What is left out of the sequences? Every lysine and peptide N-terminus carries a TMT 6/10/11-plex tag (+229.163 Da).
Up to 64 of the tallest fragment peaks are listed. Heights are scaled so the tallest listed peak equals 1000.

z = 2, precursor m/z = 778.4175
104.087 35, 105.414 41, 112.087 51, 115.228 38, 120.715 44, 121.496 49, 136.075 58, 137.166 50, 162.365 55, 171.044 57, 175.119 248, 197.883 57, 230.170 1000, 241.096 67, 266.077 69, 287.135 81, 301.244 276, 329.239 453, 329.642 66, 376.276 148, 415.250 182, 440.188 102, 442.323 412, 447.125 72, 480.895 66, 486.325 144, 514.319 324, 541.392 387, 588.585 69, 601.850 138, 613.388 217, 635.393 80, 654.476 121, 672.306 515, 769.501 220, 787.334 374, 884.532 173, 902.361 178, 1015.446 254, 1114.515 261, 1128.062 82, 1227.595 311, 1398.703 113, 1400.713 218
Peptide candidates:
1. VLVLDDTNH(+15.99)ER (75%)
2. another sequence or form (25%)
Measured neutral mass: 1554.820 Da
Marked peaks: [(112.087, "immonium R-NH3"), (175.119, "y(1)"), (230.170, "tag ion"), (287.135, "y(2)-NH3"), (301.244, "a(1)"), (329.239, "b(1)"), (440.188, "y(3)-NH3"), (442.323, "b(2)"), (541.392, "b(3)"), (654.476, "b(4)"), (672.306, "y(5)"), (769.501, "b(5)"), (787.334, "y(6)"), (884.532, "b(6)"), (902.361, "y(7)"), (1015.446, "y(8)"), (1114.515, "y(9)"), (1227.595, "y(10)")]

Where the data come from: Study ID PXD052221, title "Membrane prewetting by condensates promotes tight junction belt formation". The sample was prepared from Canis lupus familiaris. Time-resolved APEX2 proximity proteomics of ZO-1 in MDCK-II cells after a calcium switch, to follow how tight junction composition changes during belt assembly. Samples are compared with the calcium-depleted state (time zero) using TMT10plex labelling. Conditions of this sample: strain: MDCK-II. Digestion protease: trypsin. The data come from Orbitrap Fusion Lumos.